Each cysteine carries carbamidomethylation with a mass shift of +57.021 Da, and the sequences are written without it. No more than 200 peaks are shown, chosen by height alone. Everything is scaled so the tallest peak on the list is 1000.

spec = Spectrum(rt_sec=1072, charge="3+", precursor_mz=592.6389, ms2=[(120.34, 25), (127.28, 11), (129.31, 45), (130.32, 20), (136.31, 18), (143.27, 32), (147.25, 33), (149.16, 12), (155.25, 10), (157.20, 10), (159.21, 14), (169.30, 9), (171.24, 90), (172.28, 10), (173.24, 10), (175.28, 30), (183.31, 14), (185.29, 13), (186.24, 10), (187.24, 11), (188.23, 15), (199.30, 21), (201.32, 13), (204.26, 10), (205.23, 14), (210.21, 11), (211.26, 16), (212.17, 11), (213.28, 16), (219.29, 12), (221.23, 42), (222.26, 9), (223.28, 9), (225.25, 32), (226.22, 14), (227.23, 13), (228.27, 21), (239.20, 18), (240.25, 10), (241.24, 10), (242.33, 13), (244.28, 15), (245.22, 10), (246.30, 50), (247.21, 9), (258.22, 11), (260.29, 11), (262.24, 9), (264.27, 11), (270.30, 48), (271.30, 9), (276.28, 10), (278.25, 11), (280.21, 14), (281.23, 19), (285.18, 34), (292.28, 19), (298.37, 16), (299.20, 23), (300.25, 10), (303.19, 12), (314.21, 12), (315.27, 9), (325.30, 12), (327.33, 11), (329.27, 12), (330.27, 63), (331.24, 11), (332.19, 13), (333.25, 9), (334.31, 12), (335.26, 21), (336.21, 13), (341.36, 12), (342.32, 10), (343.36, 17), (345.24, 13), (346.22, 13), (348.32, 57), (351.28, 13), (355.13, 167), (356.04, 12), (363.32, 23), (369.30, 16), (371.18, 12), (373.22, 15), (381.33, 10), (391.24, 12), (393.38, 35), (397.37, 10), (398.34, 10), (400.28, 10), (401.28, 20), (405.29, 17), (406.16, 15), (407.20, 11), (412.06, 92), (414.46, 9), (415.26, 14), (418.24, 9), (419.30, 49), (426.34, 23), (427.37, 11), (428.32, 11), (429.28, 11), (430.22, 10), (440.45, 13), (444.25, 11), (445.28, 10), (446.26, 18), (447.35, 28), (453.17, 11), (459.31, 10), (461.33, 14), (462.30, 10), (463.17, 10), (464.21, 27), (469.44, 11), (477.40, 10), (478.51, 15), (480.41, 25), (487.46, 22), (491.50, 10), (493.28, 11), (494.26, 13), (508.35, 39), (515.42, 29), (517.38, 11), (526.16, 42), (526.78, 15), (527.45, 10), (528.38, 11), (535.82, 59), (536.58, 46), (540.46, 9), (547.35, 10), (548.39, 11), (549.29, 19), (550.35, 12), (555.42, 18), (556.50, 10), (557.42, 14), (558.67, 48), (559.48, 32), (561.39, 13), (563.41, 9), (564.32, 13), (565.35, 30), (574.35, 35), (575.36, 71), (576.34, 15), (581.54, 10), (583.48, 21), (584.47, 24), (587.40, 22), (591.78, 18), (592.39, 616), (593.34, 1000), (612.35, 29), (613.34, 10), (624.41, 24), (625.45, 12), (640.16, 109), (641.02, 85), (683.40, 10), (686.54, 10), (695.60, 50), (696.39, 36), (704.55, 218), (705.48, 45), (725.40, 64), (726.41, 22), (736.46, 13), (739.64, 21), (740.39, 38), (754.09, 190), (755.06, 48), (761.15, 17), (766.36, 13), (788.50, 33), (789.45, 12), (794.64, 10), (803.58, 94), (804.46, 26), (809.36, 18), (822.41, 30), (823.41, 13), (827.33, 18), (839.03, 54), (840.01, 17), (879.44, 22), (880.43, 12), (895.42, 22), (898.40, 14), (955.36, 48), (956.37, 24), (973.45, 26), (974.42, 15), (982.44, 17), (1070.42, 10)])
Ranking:
1) VAVVQYSGTGQ(+0.98)QRPER (about even, 55%)
2) VAVVQYSGTGQQ(+0.98)RPER (less likely, 35%)
Protein match: Collagen alpha-1(VI) chain (COL6A1, P12109)
Measured neutral mass: 1774.895 Da
Fragment assignments, assuming the first: b2 at 171.24; y1 at 175.28; b3 at 270.30; b4 at 369.30; y3 at 401.28; y9++ at 515.42; y4 at 557.42; y11++ at 640.16; y12++ at 704.55; y13++ at 754.09; y14++ at 803.58; y15++ at 839.03

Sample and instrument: The sample was prepared from Homo sapiens. The study asks whether pregnancy-related proteins in cerebrospinal fluid are associated with preeclampsia. CSF collected at spinal anesthesia from preeclamptic women, normotensive pregnant women and non-pregnant women was compared by label-free proteomics. Digestion: trypsin. Recorded with HCD fragmentation (instrument: Orbitrap Fusion Lumos). The fragment scans are low resolution (about ±0.5 m/z).